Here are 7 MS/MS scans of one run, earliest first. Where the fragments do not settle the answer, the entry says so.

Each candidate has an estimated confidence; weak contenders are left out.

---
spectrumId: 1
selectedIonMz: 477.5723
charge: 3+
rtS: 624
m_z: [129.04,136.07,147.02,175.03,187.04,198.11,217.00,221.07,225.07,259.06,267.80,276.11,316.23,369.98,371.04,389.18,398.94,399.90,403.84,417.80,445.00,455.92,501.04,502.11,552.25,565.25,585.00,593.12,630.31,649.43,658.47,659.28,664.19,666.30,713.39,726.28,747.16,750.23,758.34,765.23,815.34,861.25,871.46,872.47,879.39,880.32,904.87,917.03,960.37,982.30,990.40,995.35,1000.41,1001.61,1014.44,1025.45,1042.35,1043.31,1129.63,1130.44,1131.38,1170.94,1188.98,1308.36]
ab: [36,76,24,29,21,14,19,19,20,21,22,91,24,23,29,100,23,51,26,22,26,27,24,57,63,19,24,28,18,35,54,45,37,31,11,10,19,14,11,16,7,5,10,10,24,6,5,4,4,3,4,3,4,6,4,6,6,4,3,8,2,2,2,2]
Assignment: YERGSATNYITR (0.99)
PTMs: none
Formula: C61H95N19O21
Theoretical neutral mass: 1429.6950 Da
Mass error: +0.1 ppm
Bond coverage: 9 of 11
Precursor neutral mass: 1429.695 Da
Order not fixed by the main ion series: Y1-E2, G4-S5
Annotated peaks: 136.07: immonium Y; 147.02: b2^2; 175.03: y1; 225.07: b3^2; 259.06: y2-NH3; 276.11: y2; 389.18: y3; 552.25: y4; 565.25: a5; 593.12: b5; 664.19: b6; 666.30: y5; 765.23: b7; 861.25: b8-H2O; 879.39: b8; 880.32: b8 iso1; 982.30: y9; 1014.44: a9; 1025.45: b9-NH3; 1042.35: b9; 1043.31: b9 iso1

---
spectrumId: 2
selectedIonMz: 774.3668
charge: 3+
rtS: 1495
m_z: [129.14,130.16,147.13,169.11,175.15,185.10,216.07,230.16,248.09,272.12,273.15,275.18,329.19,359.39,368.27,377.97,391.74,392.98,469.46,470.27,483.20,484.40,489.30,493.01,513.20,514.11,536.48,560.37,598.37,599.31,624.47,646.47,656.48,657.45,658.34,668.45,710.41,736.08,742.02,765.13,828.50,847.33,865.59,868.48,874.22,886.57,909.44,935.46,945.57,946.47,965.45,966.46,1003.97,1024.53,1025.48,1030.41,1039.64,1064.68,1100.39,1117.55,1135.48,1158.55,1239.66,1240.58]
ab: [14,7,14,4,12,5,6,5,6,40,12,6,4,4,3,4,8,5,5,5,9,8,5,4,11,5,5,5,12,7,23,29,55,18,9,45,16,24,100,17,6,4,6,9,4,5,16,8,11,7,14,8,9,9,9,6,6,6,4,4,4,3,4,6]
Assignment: no peptide assigned
Precursor neutral mass: 2320.079 Da

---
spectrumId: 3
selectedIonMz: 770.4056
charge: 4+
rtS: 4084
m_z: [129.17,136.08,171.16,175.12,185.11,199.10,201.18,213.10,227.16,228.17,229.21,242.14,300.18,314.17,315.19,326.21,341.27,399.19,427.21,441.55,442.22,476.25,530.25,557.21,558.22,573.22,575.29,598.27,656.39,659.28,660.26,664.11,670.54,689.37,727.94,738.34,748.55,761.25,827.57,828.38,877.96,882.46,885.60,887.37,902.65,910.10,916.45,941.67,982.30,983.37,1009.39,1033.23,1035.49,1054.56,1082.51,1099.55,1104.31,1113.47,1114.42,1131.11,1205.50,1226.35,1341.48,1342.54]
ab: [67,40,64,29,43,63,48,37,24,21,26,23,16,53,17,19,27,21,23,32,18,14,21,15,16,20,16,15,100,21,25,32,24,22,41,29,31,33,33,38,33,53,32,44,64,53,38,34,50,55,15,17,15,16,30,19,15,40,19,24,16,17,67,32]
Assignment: unknown
Precursor neutral mass: 3077.593 Da

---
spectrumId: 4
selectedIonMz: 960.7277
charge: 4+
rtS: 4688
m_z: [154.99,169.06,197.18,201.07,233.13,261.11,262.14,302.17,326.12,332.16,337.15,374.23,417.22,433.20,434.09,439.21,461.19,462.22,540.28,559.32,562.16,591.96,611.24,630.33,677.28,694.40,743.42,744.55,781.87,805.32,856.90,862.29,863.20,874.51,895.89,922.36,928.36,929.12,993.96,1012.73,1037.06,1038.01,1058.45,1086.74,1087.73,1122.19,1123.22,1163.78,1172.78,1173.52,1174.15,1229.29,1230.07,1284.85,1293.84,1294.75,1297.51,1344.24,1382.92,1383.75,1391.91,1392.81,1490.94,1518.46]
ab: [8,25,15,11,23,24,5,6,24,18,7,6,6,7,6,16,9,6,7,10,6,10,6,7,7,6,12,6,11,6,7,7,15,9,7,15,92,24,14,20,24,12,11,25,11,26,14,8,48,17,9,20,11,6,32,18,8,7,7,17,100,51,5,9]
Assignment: no confident match
Precursor neutral mass: 3838.882 Da

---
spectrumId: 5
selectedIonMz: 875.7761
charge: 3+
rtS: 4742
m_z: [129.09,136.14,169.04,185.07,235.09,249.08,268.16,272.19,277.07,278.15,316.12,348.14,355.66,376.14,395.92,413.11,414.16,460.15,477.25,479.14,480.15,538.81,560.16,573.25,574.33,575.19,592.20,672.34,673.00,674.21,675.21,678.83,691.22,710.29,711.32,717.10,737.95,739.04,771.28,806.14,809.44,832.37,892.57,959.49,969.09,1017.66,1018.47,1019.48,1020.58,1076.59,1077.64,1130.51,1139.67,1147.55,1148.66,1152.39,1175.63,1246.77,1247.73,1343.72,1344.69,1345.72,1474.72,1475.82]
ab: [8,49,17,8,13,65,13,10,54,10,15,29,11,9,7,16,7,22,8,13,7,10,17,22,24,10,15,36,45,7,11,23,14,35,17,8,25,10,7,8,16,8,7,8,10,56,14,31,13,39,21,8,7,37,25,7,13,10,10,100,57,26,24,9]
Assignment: unidentified
Precursor neutral mass: 2624.306 Da

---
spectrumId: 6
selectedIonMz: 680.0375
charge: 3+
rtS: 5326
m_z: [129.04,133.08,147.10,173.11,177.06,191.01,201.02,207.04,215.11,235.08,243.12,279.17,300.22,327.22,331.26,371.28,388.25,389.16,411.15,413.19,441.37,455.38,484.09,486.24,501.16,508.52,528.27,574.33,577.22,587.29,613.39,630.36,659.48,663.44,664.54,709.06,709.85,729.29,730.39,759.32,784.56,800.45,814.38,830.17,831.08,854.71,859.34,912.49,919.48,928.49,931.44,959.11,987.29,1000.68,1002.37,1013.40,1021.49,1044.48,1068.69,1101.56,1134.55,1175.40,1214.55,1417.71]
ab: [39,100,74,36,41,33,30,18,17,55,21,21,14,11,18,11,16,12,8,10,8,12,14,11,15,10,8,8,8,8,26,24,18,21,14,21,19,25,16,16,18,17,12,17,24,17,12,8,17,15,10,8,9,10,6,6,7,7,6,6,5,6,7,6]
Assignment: no peptide assigned
Precursor neutral mass: 2037.091 Da

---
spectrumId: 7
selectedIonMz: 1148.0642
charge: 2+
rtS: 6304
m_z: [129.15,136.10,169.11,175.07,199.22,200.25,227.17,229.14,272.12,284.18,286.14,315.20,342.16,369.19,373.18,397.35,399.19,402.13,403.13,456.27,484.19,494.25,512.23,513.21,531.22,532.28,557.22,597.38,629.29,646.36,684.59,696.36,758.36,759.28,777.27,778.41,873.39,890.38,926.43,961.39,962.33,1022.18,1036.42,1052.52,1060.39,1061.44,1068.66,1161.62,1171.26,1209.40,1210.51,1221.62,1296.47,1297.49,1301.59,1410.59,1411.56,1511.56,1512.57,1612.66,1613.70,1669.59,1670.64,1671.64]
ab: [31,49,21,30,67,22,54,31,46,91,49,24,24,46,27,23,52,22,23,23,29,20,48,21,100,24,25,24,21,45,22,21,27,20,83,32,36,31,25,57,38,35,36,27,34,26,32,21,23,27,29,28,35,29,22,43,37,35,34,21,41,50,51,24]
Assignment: (ac)-EAVAAAEVTERKPDNDGVEPR (0.60)
Precursor neutral mass: 2294.114 Da
Annotated peaks: 175.07: y1; 272.12: y2; 342.16: b3; 456.27: a5; 484.19: b5; 557.22: y5; 684.59: b7

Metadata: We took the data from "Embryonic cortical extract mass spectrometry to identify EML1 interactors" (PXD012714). The sample was obtained from Mus musculus. Sample conditions: strain: Swiss; material: embryonic cerebral cortex lysate; time: embryonic day 13.5; extract: Strep-Tactin pull-down, on-bead tryptic digest. Cleaved with trypsin. MS2 spectra: HCD, acquired on Orbitrap Fusion. Fragment masses are of low resolution, good to about 0.5 m/z.